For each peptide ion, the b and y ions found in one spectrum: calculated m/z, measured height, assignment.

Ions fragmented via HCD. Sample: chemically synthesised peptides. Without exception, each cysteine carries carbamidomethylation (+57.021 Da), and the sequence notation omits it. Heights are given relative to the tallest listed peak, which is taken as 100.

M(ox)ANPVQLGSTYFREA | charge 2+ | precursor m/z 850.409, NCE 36
219.080 100 b_2
333.123 48 b_3
375.199 9 y_3
430.175 6 b_4
522.261 12 y_9 2+
522.267 12 y_4
529.244 5 b_5
657.302 2 b_6
684.351 2 y_12 2+
685.330 12 y_5
786.378 10 y_6
873.410 15 y_7
930.432 78 y_8
1043.516 54 y_9
1171.574 56 y_10
1270.643 13 y_11
1367.695 82 y_12
1481.721 8 b_13
1481.738 8 y_13
1552.775 2 y_14

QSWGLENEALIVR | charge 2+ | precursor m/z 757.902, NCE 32
175.119 67 y_1
216.098 24 b_2
274.187 28 y_2
387.271 28 y_3
402.177 12 b_3
459.199 6 b_4
500.355 19 y_4
571.393 37 y_5
572.283 4 b_5
650.356 7 y_11 2+
700.435 25 y_6
814.478 73 y_7
943.521 100 y_8
1056.605 36 y_9
1113.626 94 y_10
1299.706 40 y_11
1386.738 12 y_12

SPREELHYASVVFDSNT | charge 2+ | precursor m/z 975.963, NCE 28
234.108 7 y_2
321.140 7 y_3
436.167 6 y_4
470.236 5 b_4
506.746 17 b_8 2+
542.265 34 b_9 2+
583.236 19 y_5
585.781 56 b_10 2+
599.278 14 b_5
635.315 52 b_11 2+
682.304 12 y_6
684.849 77 b_12 2+
712.362 26 b_6
758.383 28 b_13 2+
781.373 5 y_7
815.897 100 b_14 2+
849.421 50 b_7
859.413 25 b_15 2+
916.434 47 b_16 2+
939.442 4 y_9
1012.485 39 b_8
1083.522 35 b_9
1170.554 12 b_10
1239.564 8 y_11
1269.622 46 b_11
1368.691 49 b_12
1515.759 6 b_13
1630.786 10 b_14

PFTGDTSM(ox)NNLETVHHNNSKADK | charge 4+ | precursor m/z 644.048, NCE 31
147.113 11 y_1
245.128 34 b_2
262.140 9 y_2
333.177 14 y_3
346.176 13 b_3
457.228 11 y_8 2+
518.225 26 b_5
525.757 28 y_9 2+
575.292 15 y_10 2+
623.295 16 y_16 3+
625.815 42 y_11 2+
690.337 100 y_12 2+
706.304 13 b_7
746.879 85 y_13 2+
771.350 13 b_21 3+
776.390 14 y_7
803.900 37 y_14 2+
860.922 47 y_15 2+
913.449 15 y_8
934.439 8 y_16 2+
1081.426 7 b_10

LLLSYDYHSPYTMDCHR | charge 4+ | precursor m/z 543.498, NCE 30
175.119 52 y_1
227.175 100 b_2
410.165 46 y_6 2+
472.209 20 y_3
582.233 17 y_13 3+
583.740 15 y_9 2+
587.235 61 y_4
652.269 23 y_10 2+
718.276 48 y_5
733.801 18 y_11 2+
791.314 25 y_12 2+
819.324 23 y_6
872.846 61 y_13 2+
916.362 98 y_14 2+
1079.440 92 y_8
1166.472 53 y_9

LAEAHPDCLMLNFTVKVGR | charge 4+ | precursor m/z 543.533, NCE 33
175.119 14 y_1
185.128 46 b_2
232.140 28 y_2
279.690 4 y_5 2+
330.214 14 y_6 2+
331.209 37 y_3
403.748 27 y_7 2+
447.692 10 b_8 2+
459.304 62 y_4
460.769 25 y_8 2+
517.311 30 y_9 2+
522.267 5 b_5
550.622 11 y_14 3+
558.372 63 y_5
569.755 3 b_10 2+
582.832 18 y_10 2+
596.308 15 y_15 3+
619.987 4 y_16 3+
659.420 100 y_6
663.001 20 y_17 3+
686.680 41 y_18 3+
719.389 15 y_12 2+
776.902 9 y_13 2+
806.488 61 y_7
825.429 96 y_14 2+
893.958 4 y_15 2+
894.377 51 b_8
920.531 83 y_8
1007.461 10 b_9
1033.615 41 y_9
1138.502 14 b_10
1164.656 11 y_10

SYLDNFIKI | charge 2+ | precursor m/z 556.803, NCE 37
132.102 8 y_1
251.103 58 b_2
260.197 100 y_2
364.187 3 b_3
373.281 21 y_3
479.214 3 b_4
520.349 7 y_4
593.257 2 b_5
634.392 14 y_5
740.325 4 b_6
749.419 23 y_6
862.503 24 y_7

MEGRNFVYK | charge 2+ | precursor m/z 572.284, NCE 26
147.113 45 y_1
261.090 4 b_2
310.176 70 y_2
368.166 5 b_6 2+
409.245 5 y_3
417.700 8 b_7 2+
442.243 42 y_7 2+
474.213 2 b_4
506.764 6 y_8 2+
588.256 1 b_5
735.324 18 b_6
834.393 100 b_7
883.478 10 y_7
997.456 61 b_8
1012.521 8 y_8